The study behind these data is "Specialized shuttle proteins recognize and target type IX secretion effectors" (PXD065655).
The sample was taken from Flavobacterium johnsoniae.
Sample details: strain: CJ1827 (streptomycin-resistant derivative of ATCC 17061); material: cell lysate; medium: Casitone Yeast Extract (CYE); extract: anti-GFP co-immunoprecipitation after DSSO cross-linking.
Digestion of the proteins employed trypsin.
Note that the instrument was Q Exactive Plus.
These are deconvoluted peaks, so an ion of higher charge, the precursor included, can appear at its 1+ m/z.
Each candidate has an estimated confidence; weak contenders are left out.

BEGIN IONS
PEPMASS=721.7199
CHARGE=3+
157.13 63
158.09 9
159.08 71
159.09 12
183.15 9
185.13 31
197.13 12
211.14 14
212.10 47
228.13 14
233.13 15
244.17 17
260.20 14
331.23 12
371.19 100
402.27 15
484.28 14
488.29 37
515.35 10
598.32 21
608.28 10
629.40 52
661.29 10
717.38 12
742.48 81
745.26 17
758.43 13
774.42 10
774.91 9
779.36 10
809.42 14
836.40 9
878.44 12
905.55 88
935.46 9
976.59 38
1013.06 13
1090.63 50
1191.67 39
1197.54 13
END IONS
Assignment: AIE(cam)INPNYTNAYLNLAALK
Chance of being right: 0.80
Next best: (cam)-AIEINPNYTNAYLNLAALK, 0.10
Same sequence; the site is what is uncertain.
Explained peaks for the first candidate:
ion	m/z
a2	157.13
b2	185.13
internal NP	212.10
internal IN	228.13
y2	260.20
y3	331.23
b3	371.19
y4	402.27
b4	484.28
y5	515.35
b5	598.32
y6	629.40
internal PNYTNA	661.29
y7	742.48
y14-H2O^2	774.42
y14-NH3^2	774.91
b7	809.42
y8	905.55
y9	976.59
y10	1090.63
y11	1191.67